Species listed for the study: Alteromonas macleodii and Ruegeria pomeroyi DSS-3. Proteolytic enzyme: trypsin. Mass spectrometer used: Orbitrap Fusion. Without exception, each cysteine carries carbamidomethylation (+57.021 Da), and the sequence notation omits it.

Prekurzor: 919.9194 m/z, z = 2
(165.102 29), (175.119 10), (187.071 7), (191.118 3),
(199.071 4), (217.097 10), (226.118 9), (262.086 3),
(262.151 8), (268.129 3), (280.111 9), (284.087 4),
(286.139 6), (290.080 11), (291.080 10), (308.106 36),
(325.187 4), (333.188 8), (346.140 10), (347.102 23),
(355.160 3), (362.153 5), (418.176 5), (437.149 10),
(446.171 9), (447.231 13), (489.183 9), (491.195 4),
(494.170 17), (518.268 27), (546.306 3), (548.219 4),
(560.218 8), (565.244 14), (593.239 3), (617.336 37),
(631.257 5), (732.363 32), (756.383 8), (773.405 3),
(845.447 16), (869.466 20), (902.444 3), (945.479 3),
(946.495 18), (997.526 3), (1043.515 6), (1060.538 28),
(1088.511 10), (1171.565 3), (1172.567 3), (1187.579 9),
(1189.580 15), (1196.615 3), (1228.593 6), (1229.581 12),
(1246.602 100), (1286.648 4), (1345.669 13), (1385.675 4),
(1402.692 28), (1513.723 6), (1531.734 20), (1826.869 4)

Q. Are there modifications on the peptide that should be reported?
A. No modifications to list.

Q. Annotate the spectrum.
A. 175.12 = y1 | 262.15 = y2 | 333.19 = y3 | 447.23 = y4 | 518.27 = y5 | 617.34 = y6 | 732.36 = y7 | 845.45 = y8 | 946.50 = y9 | 1060.54 = y10 | 1189.58 = y11 | 1246.60 = y12 | 1345.67 = y13 | 1402.69 = y14 | 1531.73 = y15 | 308.11 = b2 | 437.15 = b3 | 494.17 = b4 | 593.24 = b5 | 1043.52 = y10-NH3 | 1171.57 = y11-H2O | 1228.59 = y12-H2O | 1229.58 = y12-NH3 | 1385.68 = y14-NH3 | 1513.72 = y15-H2O | 280.11 = a2 | 565.24 = a5 | 187.07 = int. EG | 262.09 = int. CE-CO | 268.13 = int. EGV-H2O | 286.14 = int. EGV | 290.08 = int. CE | 347.10 = int. CEG | 446.17 = int. CEGV | 1172.57 = y11-H2O 13C

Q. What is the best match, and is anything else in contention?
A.
- FCEGVGENTIDVANASR, 0.99

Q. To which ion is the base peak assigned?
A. The annotation at m/z 1246.602 is y12, which stands for the last 12 residues (GENTIDVANASR), charge 1+.

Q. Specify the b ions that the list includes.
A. b2, b3, b4 and b5.

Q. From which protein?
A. Phosphate ABC transporter, periplasmic phosphate-binding protein (pstS, Q5LS22, Ruegeria pomeroyi), residues 69 to 85.

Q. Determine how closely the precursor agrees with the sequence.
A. Calculated m/z: 919.9205; error: -1.2 ppm.